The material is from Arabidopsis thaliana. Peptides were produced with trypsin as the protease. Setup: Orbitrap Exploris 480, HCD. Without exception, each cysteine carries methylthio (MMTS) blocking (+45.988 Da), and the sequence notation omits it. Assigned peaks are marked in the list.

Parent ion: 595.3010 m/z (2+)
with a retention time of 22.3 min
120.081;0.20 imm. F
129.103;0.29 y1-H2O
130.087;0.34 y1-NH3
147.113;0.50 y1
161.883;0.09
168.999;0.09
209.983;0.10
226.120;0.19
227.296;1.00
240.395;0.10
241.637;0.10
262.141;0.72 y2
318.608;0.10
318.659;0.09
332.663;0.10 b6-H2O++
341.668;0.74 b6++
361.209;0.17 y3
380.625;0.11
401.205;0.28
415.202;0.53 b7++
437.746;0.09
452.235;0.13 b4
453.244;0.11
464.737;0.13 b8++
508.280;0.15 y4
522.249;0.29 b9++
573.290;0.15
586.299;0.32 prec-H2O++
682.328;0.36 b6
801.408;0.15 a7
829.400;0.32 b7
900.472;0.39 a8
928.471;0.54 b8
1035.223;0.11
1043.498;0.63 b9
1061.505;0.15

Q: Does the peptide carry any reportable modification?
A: No reportable modification.

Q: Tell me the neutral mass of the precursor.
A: Neutral mass: 1188.587 Da; formula: (m/z − 1.00728) × 2.

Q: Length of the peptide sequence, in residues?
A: Peptide length = 10 residues.

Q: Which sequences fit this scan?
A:
#1 RTGHTEFVDK [99%]